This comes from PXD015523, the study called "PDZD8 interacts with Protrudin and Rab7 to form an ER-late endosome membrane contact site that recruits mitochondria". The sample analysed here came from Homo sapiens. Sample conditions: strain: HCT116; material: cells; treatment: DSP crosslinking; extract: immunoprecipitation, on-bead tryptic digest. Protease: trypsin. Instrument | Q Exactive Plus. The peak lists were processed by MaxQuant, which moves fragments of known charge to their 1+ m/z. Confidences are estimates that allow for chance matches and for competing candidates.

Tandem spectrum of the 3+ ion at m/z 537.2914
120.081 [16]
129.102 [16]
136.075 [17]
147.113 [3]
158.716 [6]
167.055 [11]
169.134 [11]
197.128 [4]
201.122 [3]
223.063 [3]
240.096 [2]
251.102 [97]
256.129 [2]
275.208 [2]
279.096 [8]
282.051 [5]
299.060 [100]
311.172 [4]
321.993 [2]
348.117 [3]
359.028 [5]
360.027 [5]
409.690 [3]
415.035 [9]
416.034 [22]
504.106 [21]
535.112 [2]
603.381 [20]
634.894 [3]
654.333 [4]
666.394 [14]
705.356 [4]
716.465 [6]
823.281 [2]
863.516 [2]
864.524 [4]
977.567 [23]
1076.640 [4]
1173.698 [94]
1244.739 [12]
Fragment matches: 251.10: a2, 1173.70: y11, 977.57: y9, 603.38: y6, 136.08: imm. Y, 120.08: imm. F, 129.10: y1-H2O, 666.39: y13(2+), 1244.74: y12, 169.13: int PV-CO, 279.10: b2, 716.47: y7, 311.17: int PVN, 1076.64: y10, 197.13: int PV, 348.12: b3-H2O, 201.12: int IS, 147.11: y1, 275.21: y2, 256.13: int SAP
Proposed peptide: DYSAPVNFISAGLKK
Estimated confidence: near certain
Modified residues: none
Molecular formula: C74H116N18O22
Calculated mass: 1608.8512 Da
Mass error: +0.8 ppm
Bonds covered: 9 of 14
Neutral mass: 1608.852 Da